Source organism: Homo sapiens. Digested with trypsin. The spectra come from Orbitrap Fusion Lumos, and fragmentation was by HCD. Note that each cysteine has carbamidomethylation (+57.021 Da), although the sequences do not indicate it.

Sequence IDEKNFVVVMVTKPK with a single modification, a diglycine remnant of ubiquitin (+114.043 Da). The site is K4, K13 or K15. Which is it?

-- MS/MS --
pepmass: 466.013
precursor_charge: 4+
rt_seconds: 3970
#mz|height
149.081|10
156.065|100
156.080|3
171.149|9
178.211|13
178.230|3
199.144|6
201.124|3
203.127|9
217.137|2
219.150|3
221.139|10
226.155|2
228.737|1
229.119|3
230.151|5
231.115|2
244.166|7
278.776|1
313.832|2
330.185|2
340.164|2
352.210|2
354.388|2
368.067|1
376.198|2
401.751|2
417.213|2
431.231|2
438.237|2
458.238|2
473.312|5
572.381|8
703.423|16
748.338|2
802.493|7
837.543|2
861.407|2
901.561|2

The modified residue is K4: IDEK(+114.04)NFVVVMVTKPK. Modification at K4 explains y5 at 572.381, y6 at 703.423 and y7 at 802.493; modification at K13 does not. The observation of y2 at 244.166, y5 at 572.381 and y6 at 703.423 is consistent with K4 and inconsistent with K15.

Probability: 0.99
Peak assignments:
* 703.42 = y6
* 572.38 = y5
* 244.17 = y2
* 802.49 = y7
* 473.31 = y4
* 229.12 = b2
* 201.12 = a2
* 401.75 = y7^2+
* 901.56 = y8
* 352.21 = y6^2+
* 330.19 = internal-VVM
* 861.41 = b6
* 226.16 = y2-H2O